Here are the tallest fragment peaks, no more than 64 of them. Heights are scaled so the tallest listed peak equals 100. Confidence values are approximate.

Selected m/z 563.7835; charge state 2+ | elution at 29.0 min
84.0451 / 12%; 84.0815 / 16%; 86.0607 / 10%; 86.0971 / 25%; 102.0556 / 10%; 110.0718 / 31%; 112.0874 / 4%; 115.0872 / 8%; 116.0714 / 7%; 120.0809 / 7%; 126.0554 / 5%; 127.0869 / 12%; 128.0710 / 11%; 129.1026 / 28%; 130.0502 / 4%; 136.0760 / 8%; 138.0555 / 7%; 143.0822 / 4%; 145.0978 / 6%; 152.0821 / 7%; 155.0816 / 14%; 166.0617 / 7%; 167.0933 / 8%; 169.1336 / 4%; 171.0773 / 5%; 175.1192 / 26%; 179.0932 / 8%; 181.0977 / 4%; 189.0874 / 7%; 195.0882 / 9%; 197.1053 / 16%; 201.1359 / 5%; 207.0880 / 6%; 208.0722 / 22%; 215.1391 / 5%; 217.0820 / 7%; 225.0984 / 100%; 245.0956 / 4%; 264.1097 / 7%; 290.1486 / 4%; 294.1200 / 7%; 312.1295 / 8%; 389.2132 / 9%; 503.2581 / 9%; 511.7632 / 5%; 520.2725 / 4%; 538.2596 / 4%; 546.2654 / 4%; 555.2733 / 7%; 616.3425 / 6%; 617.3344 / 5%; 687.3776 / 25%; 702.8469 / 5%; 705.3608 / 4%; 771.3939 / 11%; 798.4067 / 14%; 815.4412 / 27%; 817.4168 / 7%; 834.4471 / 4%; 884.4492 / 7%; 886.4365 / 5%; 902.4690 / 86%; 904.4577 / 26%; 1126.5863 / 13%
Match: SHSQAINVDR (confidence 99%)
PTMs: none
Theoretical neutral mass: 1125.5527 Da
Organism: Homo sapiens
Peak assignments:
225.0984,b2
902.4690,y8
110.0718,immonium H
815.4412,y7
175.1192,y1
86.0971,immonium L/I
687.3776,y6
197.1053,a2
798.4067,y7-NH3
84.0451,immonium Q-NH3
503.2581,y4
389.2132,y3
312.1295,b3
294.1200,b3-H2O
884.4492,y8-H2O
555.2733,parent-NH3^2
616.3425,y5
207.0880,b2-H2O
511.7632,y9-NH3^2
112.0874,immonium R-NH3
520.2725,y9^2
290.1486,y2

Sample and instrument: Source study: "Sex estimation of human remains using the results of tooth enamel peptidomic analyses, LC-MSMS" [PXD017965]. Origin (species): Homo sapiens. Recorded for this sample: material: tooth enamel (archaeological remains). A protease was not used on the sample before the peptides were measured. Acquisition was done on Q Exactive.